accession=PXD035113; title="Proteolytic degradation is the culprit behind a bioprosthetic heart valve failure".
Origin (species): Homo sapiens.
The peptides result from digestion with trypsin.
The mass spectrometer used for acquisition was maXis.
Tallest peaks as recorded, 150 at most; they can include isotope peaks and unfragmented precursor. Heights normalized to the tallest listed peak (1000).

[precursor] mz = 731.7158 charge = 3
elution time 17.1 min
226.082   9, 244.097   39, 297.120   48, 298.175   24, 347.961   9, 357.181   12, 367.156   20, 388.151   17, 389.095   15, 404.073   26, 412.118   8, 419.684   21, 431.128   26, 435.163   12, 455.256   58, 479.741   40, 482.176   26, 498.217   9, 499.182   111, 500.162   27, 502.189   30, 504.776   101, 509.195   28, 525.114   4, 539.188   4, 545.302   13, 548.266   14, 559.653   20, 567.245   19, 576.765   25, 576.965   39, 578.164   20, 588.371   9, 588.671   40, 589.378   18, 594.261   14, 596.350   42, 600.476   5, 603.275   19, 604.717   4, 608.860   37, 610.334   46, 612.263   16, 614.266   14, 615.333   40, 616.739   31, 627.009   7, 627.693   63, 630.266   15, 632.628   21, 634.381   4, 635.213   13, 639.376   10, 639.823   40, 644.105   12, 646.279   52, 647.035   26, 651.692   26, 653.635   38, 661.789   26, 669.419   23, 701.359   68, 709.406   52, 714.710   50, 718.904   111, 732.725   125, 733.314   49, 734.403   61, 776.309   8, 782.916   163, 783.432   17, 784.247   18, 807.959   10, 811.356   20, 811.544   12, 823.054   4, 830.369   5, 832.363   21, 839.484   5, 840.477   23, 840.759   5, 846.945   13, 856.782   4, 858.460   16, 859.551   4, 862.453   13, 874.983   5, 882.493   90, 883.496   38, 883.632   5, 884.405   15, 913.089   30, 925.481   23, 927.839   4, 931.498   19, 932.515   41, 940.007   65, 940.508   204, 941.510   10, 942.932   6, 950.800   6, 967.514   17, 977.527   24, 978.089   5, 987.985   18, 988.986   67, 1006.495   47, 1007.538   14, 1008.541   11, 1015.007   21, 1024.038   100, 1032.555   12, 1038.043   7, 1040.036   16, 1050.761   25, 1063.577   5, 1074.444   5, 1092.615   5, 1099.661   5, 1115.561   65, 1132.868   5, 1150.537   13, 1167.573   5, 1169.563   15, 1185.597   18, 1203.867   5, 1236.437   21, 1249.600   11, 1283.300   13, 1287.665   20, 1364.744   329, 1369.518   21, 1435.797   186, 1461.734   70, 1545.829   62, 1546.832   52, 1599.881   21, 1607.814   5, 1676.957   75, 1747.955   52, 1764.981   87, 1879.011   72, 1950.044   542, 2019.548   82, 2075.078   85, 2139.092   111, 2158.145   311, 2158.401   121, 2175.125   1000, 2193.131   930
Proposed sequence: ENADSLQASLRPHADELKAK (0.90)
Formula: C92H153N29O33; Bond coverage: 11 of 19; Source protein: Apolipoprotein A-IV (APOA4, P06727); Protein's organism: Homo sapiens
Matched peaks:
588.371,y5
504.776,y9²⁺
639.376,y11²⁺
1364.744,y12
1435.797,y13
1676.957,y15
882.493,y16²⁺
1879.011,y17
940.007,y17²⁺
627.009,y17³⁺
1950.044,y18
1032.555,y19²⁺
244.097,b2
630.266,b6
1185.597,b11
709.406,y13-H2O²⁺
1545.829,y14-H2O
931.498,y17-NH3²⁺
1024.038,y19-NH3²⁺
226.082,b2-H2O
297.120,b3-H2O
499.182,b5-H2O
500.162,b5-NH3
612.263,b6-H2O
811.356,b8-H2O
1167.573,b11-H2O
701.359,b13-H2O²⁺
1015.007,b19-H2O²⁺
2193.131,parent
1546.832,y14-H2O 13C